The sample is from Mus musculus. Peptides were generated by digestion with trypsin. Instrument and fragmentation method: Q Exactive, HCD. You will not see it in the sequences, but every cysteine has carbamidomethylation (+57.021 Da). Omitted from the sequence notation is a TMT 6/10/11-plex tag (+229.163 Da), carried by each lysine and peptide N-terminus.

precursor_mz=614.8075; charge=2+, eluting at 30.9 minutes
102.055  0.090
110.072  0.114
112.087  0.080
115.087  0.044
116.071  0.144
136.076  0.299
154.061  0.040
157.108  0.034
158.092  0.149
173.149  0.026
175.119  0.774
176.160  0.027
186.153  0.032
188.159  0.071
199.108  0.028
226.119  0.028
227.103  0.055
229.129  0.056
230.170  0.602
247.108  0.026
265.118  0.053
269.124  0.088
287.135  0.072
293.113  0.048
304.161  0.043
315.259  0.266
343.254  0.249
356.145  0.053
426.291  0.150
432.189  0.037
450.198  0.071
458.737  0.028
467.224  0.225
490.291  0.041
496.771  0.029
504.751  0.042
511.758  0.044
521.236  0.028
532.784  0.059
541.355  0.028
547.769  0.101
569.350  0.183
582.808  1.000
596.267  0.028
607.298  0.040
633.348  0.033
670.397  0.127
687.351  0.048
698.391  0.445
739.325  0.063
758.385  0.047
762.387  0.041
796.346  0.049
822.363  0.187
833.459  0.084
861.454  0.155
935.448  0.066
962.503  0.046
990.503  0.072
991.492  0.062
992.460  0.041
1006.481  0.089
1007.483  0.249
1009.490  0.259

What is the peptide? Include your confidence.
1. LM(+15.99)E(+14.02)EYER (90%)

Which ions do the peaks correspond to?
ion	m/z
immonium E	102.055
immonium R-17	112.087
immonium Y	136.076
y1-18	157.108
y1-17	158.092
y1	175.119
cleaved tag	230.170
y2-17	287.135
y2	304.161
a1	315.259
b1	343.254
b2-64	426.291
y3-17	450.198
y3	467.224
b2	490.291
b3-64	569.350
prec-64^2+	582.808
y4	596.267
b3	633.348
b4-64	698.391
y5	739.325
b4	762.387
y6-64	822.363
b5-64	861.454
b6-64	990.503

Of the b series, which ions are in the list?
b1, b2, b3 and b4.